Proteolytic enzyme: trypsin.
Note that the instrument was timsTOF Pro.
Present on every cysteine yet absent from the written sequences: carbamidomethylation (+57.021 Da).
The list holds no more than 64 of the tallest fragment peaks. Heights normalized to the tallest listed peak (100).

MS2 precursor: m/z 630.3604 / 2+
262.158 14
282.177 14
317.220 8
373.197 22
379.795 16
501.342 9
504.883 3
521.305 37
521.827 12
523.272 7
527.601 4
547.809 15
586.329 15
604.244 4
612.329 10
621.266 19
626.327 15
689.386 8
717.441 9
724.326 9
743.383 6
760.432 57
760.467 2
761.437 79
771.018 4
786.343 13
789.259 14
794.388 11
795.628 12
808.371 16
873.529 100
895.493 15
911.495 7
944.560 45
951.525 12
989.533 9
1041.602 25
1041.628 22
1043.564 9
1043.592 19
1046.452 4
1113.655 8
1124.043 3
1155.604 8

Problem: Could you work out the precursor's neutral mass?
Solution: Neutral mass: 1258.706 Da; formula: (m/z − 1.00728) × 2.

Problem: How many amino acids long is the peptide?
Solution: Residues: 12.

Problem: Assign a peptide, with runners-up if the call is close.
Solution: FAPAIMQALGIK
Chance of being right: 99%

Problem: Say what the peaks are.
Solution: 317.22 is y3; 501.34 is y5; 521.31 is y10++; 760.43 is y7; 873.53 is y8; 944.56 is y9; 1041.60 is y10

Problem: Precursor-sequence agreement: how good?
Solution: Theoretical m/z 630.3627; mass error -3.6 ppm.

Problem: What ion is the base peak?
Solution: Assignment for m/z 873.529: y8, i.e. the last 8 residues (IMQALGIK), charge 1+.